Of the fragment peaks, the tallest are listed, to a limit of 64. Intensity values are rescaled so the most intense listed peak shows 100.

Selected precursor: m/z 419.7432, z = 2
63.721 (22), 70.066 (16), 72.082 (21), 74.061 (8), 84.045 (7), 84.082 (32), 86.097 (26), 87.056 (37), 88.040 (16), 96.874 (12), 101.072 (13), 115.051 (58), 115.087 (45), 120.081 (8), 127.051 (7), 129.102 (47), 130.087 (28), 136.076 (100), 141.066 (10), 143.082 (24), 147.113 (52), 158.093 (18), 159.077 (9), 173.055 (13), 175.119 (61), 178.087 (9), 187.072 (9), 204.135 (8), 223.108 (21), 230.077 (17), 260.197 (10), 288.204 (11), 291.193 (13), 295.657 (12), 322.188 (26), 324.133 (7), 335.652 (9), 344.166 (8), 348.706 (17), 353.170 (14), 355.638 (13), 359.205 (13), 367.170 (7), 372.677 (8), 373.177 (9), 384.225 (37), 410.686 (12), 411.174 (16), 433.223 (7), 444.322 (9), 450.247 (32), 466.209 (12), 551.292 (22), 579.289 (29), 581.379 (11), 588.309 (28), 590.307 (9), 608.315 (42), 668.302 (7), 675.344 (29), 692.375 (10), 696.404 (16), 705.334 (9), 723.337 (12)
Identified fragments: 147.113 y1; 260.197 y2; 444.322 y4; 581.379 y5; 291.193 y5++; 696.404 y6; 348.706 y6++; 384.225 y7++; 143.082 b2; 466.209 b5; 579.289 b6; 692.375 b7; 129.102 y1-H2O; 130.087 y1-NH3; 115.087 a2; 551.292 a6; 322.188 internal HAL; 324.133 internal ADH; 84.082 Imm-K-NH3; 86.097 Imm-L/I; 88.040 Imm-D
Likeliest peptide: AADHALLK
Confidence in the match: near certain, 99%
PTMs: none; Theoretical neutral mass: 837.4709 Da; Precursor error: +1.2 ppm; Bond coverage: 7 of 7; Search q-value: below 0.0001; Order taken from the database: none

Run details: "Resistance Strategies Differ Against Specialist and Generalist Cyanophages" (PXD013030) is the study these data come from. The sample: organism: Synechococcus; treatment: cyanophage infection. Proteolysis was carried out with trypsin. The peptide ions were fragmented by HCD; the mass spectrometer was Q Exactive.